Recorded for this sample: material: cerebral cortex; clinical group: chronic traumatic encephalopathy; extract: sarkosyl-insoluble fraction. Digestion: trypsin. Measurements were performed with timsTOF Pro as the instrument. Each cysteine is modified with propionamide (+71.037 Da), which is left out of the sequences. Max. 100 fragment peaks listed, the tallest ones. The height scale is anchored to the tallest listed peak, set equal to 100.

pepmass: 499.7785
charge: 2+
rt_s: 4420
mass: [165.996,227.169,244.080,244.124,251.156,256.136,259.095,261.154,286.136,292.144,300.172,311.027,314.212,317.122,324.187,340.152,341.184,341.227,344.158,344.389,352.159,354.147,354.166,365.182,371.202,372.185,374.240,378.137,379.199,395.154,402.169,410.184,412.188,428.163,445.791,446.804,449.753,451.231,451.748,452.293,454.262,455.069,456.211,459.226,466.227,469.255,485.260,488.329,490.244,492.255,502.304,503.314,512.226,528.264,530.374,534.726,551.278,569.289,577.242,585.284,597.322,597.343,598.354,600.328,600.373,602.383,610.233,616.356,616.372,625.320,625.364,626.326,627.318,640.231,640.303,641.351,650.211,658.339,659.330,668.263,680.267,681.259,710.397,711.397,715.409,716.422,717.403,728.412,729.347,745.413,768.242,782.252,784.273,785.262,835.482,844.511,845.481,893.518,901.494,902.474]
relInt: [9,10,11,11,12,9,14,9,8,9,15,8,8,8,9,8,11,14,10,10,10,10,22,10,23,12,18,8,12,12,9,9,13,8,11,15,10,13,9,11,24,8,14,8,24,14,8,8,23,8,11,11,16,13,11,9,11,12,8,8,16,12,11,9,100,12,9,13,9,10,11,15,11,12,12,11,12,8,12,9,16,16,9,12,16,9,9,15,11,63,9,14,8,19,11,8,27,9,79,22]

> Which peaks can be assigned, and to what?
261.154 is y2, 374.240 is y3, 616.372 is y5, 745.413 is y6, 901.494 is y8, 512.226 is b5, 625.320 is b6, 598.354 is y5-H2O, 300.172 is y5-NH3++, 365.182 is b4-H2O, 597.322 is a6

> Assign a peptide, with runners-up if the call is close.
1. PGVEELLNK, 99%

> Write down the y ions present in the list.
y2, y3, y5, y6 and y8.

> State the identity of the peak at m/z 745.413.
The signal at m/z 745.413 is annotated y6: the last 6 residues (EELLNK), charge 1+.

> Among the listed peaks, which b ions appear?
b5 and b6.

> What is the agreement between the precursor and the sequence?
From the calculated m/z, 499.7795, an error of -2.0 ppm follows.